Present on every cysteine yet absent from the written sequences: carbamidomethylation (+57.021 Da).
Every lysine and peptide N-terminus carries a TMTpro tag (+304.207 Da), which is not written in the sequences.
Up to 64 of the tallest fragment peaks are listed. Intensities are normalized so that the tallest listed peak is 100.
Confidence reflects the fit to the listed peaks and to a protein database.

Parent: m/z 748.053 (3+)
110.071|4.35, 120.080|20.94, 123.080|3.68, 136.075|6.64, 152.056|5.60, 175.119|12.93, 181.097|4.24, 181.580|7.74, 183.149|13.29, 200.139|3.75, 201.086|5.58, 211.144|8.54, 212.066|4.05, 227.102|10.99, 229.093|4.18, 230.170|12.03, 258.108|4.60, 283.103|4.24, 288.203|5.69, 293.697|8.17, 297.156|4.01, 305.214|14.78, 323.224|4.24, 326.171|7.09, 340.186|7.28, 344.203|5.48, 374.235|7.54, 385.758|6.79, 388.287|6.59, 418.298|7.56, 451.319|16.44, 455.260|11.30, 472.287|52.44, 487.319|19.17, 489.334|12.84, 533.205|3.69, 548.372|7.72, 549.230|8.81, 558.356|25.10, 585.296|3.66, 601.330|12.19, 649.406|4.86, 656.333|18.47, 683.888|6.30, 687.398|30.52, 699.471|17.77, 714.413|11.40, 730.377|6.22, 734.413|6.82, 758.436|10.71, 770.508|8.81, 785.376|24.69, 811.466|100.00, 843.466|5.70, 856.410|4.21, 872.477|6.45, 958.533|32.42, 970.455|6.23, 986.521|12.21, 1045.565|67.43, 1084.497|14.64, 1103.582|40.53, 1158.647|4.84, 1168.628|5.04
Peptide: S[+79.9663]LAEANNLSFPLEPLSR, 99%
Monoisotopic mass: 2241.1367 Da; Explained intensity: 67%; Backbone bonds with an ion: 13 of 16; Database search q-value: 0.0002; From protein: Cyclin-Y (Ccny, Q8BGU5); Residues: 280-296; Precursor neutral mass: 2241.137 Da; Order not shown by the fragments: S1-L2, P14-S16
Identified fragments:
110.071|4.35 <n/a>, 120.080|20.94 <imm F>, 123.080|3.68 <n/a>, 136.075|6.64 <n/a>, 152.056|5.60 <n/a>, 175.119|12.93 <y1>, 181.097|4.24 <n/a>, 181.580|7.74 <n/a>, 183.149|13.29 <int PL-28>, 200.139|3.75 <n/a>, 201.086|5.58 <int AE>, 211.144|8.54 <int PL>, 212.066|4.05 <n/a>, 227.102|10.99 <int EP>, 229.093|4.18 <int NN>, 230.170|12.03 <n/a>, 258.108|4.60 <n/a>, 283.103|4.24 <n/a>, 288.203|5.69 <n/a>, 293.697|8.17 <n/a>, 297.156|4.01 <n/a>, 305.214|14.78 <cleaved tag>, 323.224|4.24 <n/a>, 326.171|7.09 <n/a>, 340.186|7.28 <int PLE>, 344.203|5.48 <n/a>, 374.235|7.54 <n/a>, 385.758|6.79 <n/a>, 388.287|6.59 <n/a>, 418.298|7.56 <n/a>, 451.319|16.44 <n/a>, 455.260|11.30 <y4-17>, 472.287|52.44 <y4>, 487.319|19.17 <b2-98>, 489.334|12.84 <n/a>, 533.205|3.69 <n/a>, 548.372|7.72 <n/a>, 549.230|8.81 <n/a>, 558.356|25.10 <b3-98>, 585.296|3.66 <b2>, 601.330|12.19 <y5>, 649.406|4.86 <n/a>, 656.333|18.47 <b3>, 683.888|6.30 <n/a>, 687.398|30.52 <b4-98>, 699.471|17.77 <n/a>, 714.413|11.40 <y6>, 730.377|6.22 <n/a>, 734.413|6.82 <n/a>, 758.436|10.71 <b5-98>, 770.508|8.81 <n/a>, 785.376|24.69 <b4>, 811.466|100.00 <y7>, 843.466|5.70 <n/a>, 856.410|4.21 <b5>, 872.477|6.45 <b6-98>, 958.533|32.42 <y8>, 970.455|6.23 <b6>, 986.521|12.21 <b7-98>, 1045.565|67.43 <y9>, 1084.497|14.64 <b7>, 1103.582|40.53 <n/a>, 1158.647|4.84 <y10>, 1168.628|5.04 <n/a>
Probable co-eluting peptide: IAPLAEGALPYNLAELQR [z=3] - 489.334 is b2 | 699.471 is b4 | 770.508 is b5 | 843.466 is y7 | 1103.582 is y9

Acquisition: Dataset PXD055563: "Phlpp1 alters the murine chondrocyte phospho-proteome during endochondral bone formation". The sample analysed here came from Mus musculus. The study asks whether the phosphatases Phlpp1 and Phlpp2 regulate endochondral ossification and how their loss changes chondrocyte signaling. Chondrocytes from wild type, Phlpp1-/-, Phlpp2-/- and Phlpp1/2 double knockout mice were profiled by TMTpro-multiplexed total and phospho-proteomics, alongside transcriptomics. Recorded for this sample: material: chondrocytes; extract: phosphopeptide enriched (Fe-NTA); fraction: 10. Cleavage enzyme: trypsin. Instrument = Orbitrap Fusion Lumos.